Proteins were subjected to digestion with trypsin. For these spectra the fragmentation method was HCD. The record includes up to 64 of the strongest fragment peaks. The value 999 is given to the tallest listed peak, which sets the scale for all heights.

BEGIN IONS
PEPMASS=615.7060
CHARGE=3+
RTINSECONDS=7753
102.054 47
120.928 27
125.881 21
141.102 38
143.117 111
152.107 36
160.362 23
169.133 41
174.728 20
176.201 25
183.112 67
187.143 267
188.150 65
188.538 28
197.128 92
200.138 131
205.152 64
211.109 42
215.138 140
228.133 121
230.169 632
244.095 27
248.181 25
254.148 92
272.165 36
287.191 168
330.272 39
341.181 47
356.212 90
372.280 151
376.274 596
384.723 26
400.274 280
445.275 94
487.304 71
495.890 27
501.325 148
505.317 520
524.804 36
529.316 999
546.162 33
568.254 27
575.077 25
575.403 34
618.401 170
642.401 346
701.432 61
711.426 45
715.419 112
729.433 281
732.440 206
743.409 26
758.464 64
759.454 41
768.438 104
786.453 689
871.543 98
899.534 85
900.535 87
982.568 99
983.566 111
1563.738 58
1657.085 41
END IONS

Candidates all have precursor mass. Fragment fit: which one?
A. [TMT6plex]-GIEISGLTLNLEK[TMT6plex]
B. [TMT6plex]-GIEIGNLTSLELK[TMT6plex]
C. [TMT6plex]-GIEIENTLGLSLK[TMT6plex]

A, which is [TMT6plex]-GIEISGLTLNLEK[TMT6plex]. Totals of matched b and y ions: 11 for A, 6 for B and 5 for C.

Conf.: confident, 99%
Assigned peaks: 102.054 = immonium E, 187.143 = int LT-CO, 188.150 = int LT-CO 13C, 197.128 = int LT-H2O, 200.138 = int LN-CO, 215.138 = int LT, 228.133 = int LN, 230.169 = tag ion, 287.191 = b1, 356.212 = int IEI, 372.280 = a2, 376.274 = y1, 400.274 = b2, 487.304 = y2-H2O, 501.325 = a3, 505.317 = y2, 529.316 = b3, 618.401 = y3, 642.401 = b4, 701.432 = a5, 711.426 = b5-H2O, 715.419 = y4-NH3, 729.433 = b5, 732.440 = y4, 758.464 = a6, 768.438 = b6-H2O, 786.453 = b6, 871.543 = a7, 899.534 = b7, 900.535 = b7 13C, 982.568 = b8-H2O, 983.566 = b8-H2O 13C